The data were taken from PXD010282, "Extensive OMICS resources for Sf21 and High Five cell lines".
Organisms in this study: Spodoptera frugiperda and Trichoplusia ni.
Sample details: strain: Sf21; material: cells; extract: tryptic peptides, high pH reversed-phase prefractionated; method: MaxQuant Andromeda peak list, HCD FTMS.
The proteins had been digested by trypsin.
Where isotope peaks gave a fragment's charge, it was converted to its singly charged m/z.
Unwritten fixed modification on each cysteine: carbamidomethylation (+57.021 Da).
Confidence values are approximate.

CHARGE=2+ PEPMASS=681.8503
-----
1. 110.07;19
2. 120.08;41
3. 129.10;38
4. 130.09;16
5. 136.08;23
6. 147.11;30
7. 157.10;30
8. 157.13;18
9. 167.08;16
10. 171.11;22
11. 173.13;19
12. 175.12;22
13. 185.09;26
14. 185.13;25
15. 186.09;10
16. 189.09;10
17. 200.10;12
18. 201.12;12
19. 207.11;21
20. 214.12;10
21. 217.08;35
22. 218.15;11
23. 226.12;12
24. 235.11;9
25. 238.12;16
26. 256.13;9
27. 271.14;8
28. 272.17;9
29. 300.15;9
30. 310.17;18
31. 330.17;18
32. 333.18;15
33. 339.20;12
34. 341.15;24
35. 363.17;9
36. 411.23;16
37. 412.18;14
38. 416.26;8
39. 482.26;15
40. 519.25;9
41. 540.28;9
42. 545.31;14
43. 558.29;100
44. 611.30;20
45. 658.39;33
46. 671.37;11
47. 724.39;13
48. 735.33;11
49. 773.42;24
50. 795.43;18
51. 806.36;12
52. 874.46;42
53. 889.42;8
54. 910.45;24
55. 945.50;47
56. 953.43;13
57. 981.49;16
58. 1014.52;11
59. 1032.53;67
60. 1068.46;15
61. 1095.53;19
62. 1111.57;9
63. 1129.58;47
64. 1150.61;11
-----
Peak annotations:
y1 +K	147.11
y2 +A	218.15
y3 +D	333.18
y5 +PQ	558.29
y6 +I	671.37
b2 +TD	217.08
b3 +I	330.17
y1-H2O	129.10
y1-NH3	130.09
y2-NH3	201.12
y5-H2O	540.28
y10-NH3	1129.58
a2	189.09
internal DIA	300.15
internal IPQ	339.20
internal PQD	341.15
internal AQY	363.17
internal PQDA	412.18
imm Y	136.08
Peptide: TDIAQYIPQDAK, very high
Modifications: none; Theoretical neutral mass: 1361.6827 Da; Error: +2.5 ppm; Matched intensity: 34%; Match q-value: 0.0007; Precursor neutral mass: 1361.686 Da; Residues whose order the peaks leave open: T1-D2, A4-Y6, P8-Q9